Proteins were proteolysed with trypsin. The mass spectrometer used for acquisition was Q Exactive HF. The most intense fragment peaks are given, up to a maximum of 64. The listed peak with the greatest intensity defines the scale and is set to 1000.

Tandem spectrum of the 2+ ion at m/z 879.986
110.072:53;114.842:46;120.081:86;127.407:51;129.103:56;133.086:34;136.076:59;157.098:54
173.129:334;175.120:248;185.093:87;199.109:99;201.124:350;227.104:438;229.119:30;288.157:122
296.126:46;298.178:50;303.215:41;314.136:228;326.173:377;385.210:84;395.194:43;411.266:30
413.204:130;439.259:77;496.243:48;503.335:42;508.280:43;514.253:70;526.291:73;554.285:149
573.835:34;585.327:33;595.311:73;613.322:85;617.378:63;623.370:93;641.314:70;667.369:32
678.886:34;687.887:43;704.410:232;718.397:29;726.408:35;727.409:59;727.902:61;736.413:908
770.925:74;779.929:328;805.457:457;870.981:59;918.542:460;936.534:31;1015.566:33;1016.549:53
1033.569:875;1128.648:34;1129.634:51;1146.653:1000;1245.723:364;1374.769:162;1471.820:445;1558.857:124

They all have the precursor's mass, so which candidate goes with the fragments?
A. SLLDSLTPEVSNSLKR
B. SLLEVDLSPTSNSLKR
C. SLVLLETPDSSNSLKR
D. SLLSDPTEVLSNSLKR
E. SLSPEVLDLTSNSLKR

E. b and y ions matched: 8 for A, 9 for B, 8 for C, 11 for D and 24 for E.

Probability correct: 0.99
Marked peaks: y10 at 1146.65, y13++ at 736.41, y9 at 1033.57, y8 at 918.54, y7 at 805.46, y13 at 1471.82, internal PE at 227.10, internal PEV at 326.17, y11 at 1245.72, b2 at 201.12, a2 at 173.13, y14++ at 779.93, y1 at 175.12, y6 at 704.41, internal SPE at 314.14, y12 at 1374.77, internal PEVLD at 554.29, internal SPEV at 413.20, y14 at 1558.86, b3 at 288.16, internal PE-CO at 199.11, y11++ at 623.37, internal SP at 185.09, b6 at 613.32, b4 at 385.21, internal PEVL at 439.26, y14-H2O++ at 770.93, b6-H2O at 595.31, b5 at 514.25, y5 at 617.38, y13-NH3++ at 727.90, y13-H2O++ at 727.41, precursor-H2O++ at 870.98, internal SP-CO at 157.10, y9-NH3 at 1016.55, y10-NH3 at 1129.63, internal LSP at 298.18, b5-H2O at 496.24, internal SPE-H2O at 296.13, y9-H2O++ at 508.28, y12++ at 687.89, y4 at 503.34, y2 at 303.22, b7 at 726.41, y12-H2O++ at 678.89, y10-H2O at 1128.65, y10++ at 573.84, a6 at 585.33, y9-H2O at 1015.57, internal PEVLDL at 667.37, internal EV at 229.12